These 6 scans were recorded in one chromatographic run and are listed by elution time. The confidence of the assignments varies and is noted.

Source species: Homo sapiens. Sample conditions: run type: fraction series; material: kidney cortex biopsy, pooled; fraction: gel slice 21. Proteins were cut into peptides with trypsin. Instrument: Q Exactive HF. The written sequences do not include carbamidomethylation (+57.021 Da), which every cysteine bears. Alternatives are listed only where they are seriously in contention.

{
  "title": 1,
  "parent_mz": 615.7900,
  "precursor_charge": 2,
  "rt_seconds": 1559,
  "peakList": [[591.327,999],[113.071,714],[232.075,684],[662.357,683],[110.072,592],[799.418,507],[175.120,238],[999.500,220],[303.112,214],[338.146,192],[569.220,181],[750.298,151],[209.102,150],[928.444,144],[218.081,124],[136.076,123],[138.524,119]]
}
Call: [+43.0058]-GMAEHAPATFR (confidence 0.85)
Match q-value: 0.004; Neutral mass: 1229.565 Da
Marked peaks: 110.072 [imm(H)], 175.120 [y1], 209.102 [int. HA], 232.075 [b2], 303.112 [b3], 338.146 [int. AEH], 569.220 [b5], 591.327 [y5], 662.357 [y6], 799.418 [y7], 999.500 [y9]

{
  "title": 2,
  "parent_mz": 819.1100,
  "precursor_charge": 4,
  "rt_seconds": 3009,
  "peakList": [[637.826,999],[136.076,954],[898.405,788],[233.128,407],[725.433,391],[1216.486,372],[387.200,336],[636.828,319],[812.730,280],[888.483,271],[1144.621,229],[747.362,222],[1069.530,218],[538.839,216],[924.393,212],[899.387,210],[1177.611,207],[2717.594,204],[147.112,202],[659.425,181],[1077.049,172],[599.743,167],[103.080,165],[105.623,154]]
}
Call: YNM[+15.9949]RVEDYEPYPDDGMGYGDYPKLPDR as its M+2 isotope (confidence 0.60)
Neutral mass: 3272.411 Da (M+2 peak)
Marked peaks: 136.076 [imm(Y)], 387.200 [y3], 599.743 [b9-H2O++], 725.433 [y6], 888.483 [y7], 898.405 [y16++], 924.393 [b7], 1216.486 [b9]

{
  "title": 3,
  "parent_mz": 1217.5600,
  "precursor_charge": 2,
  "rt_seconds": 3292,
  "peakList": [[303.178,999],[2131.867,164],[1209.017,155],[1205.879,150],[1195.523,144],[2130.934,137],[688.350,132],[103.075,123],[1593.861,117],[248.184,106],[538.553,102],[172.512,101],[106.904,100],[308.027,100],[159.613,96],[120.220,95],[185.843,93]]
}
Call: YAQTPANMFYIVACDNRDQR as its M+1 isotope (confidence 0.60)
Neutral mass: 2433.105 Da (M+1 peak)
Marked peaks: 303.178 [y2], 688.350 [y5], 2130.934 [b18]

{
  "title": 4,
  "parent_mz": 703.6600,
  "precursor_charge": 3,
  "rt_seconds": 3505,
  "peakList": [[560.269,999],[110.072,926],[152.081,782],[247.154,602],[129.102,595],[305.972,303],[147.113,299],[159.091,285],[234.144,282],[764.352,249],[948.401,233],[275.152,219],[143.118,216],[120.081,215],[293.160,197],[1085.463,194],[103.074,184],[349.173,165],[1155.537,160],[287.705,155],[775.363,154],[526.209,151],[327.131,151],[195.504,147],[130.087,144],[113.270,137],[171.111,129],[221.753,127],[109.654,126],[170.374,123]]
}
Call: [+42.0106]-HLNEIDLFHCIDPNDSK (confidence 0.80)
Neutral mass: 2107.958 Da
Marked peaks: 110.072 [imm(H)], 120.081 [imm(F)], 129.102 [y1-H2O], 130.087 [y1-NH3], 147.113 [y1], 152.081 [a1], 234.144 [y2], 275.152 [b2-H2O], 293.160 [b2], 327.131 [int. DPN], 349.173 [y3], 526.209 [int. HCID], 560.269 [y5], 764.352 [b6], 775.363 [b12++], 948.401 [y8], 1085.463 [y9]

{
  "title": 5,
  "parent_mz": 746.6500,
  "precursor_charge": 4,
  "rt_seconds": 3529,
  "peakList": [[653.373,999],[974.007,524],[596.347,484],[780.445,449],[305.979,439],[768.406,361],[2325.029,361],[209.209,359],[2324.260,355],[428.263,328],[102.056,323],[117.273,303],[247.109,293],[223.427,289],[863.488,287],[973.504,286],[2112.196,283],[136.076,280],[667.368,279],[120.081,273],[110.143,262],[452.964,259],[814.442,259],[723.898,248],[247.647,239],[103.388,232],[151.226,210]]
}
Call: SATLRDAVPATLHLLPCEVAVDGPAPVGR as its M+1 isotope (confidence 0.90)
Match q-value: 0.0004; Neutral mass: 2982.571 Da (M+1 peak)
Marked peaks: 102.056 [imm(E)], 428.263 [y4], 596.347 [y6], 653.373 [y7], 667.368 [b13++], 723.898 [b14++], 768.406 [y8], 780.445 [b15++], 814.442 [b8], 973.504 [b18++], 974.007 [b18++ isotope]

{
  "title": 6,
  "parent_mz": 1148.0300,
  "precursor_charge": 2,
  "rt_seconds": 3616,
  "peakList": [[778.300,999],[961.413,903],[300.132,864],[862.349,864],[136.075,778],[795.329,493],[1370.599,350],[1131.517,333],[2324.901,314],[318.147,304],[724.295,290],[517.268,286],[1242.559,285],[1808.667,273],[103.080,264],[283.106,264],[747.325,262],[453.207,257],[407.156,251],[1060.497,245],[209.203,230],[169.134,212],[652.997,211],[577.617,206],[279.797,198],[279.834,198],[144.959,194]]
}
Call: [+42.0106]-QFYDQALQQAVVDDDANNAK (confidence 0.35)
Neutral mass: 2294.045 Da
Marked peaks: 136.075 [imm(Y)], 300.132 [b2-H2O], 318.147 [b2], 407.156 [int. YDQ], 453.207 [a3], 517.268 [y5], 724.295 [b5], 747.325 [y7], 778.300 [b6-NH3], 795.329 [b6], 862.349 [y8], 961.413 [y9], 1060.497 [y10], 1131.517 [y11], 1242.559 [y12-NH3], 1370.599 [y13-NH3]